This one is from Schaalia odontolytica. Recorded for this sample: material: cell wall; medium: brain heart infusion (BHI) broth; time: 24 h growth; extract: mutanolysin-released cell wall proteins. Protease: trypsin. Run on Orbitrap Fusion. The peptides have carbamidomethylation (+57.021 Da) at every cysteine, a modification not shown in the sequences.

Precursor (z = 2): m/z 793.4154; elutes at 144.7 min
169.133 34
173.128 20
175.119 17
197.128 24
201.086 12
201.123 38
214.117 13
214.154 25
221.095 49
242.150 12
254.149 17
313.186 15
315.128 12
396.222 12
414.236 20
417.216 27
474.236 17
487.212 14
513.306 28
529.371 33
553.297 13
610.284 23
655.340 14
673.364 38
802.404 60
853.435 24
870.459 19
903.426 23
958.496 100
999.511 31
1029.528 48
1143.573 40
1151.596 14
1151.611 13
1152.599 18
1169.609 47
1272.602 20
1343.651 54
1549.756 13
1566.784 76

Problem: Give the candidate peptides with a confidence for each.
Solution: TVVNVGIGGSDLGPVMA
Probability correct: 99%
Also possible: none

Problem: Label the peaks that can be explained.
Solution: 173.128: a2, 201.123: b2, 221.095: y2, 254.149: internal GPV, 313.186: internal VVN, 396.222: b4-H2O, 414.236: b4, 417.216: y4, 474.236: y5, 513.306: b5, 553.297: b6-NH3, 903.426: y10, 999.511: b11, 1151.611: b13-H2O, 1152.599: b13-NH3, 1169.609: b13

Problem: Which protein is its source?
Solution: Glucose-6-phosphate isomerase (pgi, A0A857A934), residues 150 to 166.

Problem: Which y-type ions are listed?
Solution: y2, y4, y5 and y10.